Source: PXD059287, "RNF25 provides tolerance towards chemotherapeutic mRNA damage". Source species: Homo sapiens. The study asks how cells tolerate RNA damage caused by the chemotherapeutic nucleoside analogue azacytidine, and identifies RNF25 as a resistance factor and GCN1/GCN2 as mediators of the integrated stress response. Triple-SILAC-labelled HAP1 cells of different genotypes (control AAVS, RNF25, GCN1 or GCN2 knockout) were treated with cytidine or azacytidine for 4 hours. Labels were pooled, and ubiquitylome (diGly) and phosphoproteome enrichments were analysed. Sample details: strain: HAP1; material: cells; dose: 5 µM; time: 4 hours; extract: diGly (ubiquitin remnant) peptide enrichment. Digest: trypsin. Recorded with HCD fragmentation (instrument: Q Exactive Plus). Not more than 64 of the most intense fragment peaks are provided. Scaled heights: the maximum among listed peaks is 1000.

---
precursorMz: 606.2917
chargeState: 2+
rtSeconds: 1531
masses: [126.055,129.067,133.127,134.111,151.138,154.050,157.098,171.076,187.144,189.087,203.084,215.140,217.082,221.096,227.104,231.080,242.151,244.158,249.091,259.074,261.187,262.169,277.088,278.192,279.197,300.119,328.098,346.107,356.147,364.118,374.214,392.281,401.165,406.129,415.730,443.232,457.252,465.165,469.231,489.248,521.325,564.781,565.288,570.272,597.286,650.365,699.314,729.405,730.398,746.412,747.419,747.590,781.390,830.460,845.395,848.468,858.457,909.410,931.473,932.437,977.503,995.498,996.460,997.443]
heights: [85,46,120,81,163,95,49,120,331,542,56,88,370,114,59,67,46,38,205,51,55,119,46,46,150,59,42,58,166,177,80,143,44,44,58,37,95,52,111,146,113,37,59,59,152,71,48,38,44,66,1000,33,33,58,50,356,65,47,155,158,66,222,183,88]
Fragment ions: 151.138 = y1 +K(+4.03) | 279.197 = y2 +Q | 392.281 = y3 +L | 521.325 = y4 +E | 650.365 = y5 +E | 747.419 = y6 +P | 374.214 = y6++ | 848.468 = y7 +T | 995.498 = y8 +M(+15.99) | 217.082 = b2 +SE | 364.118 = b3 +M(+15.99) | 465.165 = b4 +T | 133.127 = y1-H2O | 134.111 = y1-NH3 | 261.187 = y2-H2O | 262.169 = y2-NH3 | 729.405 = y6-H2O | 730.398 = y6-NH3 | 830.460 = y7-H2O | 415.730 = y7-H2O++ | 489.248 = y8-H2O++ | 300.119 = b3-CH4SO | 346.107 = b3-H2O | 401.165 = b4-CH4SO | 997.443 = b9-CH4SO | 189.087 = a2 | 597.286 = precursor-H2O++ | 221.096 = internal-M(+15.99)T-CO | 227.104 = internal-PE | 231.080 = internal-M(+15.99)T-H2O | 242.151 = internal-LQ | 249.091 = internal-M(+15.99)T | 259.074 = internal-EM(+15.99)-H2O | 277.088 = internal-EM(+15.99) | 356.147 = internal-PEE | 469.231 = internal-PEEL
Likeliest peptide: SEM(+15.99)TPEELQK(+4.03), 99%
Mods: oxidation on M3 and a SILAC label on K10
Molecular formula: C49H78[2H]4N12O21S
Backbone bonds with an ion: 8 of 9
Protein match: Small nuclear ribonucleoprotein Sm D2 (SNRPD2, P62316)
Measured neutral mass: 1210.569 Da
Order not fixed by the main ion series: S1-E2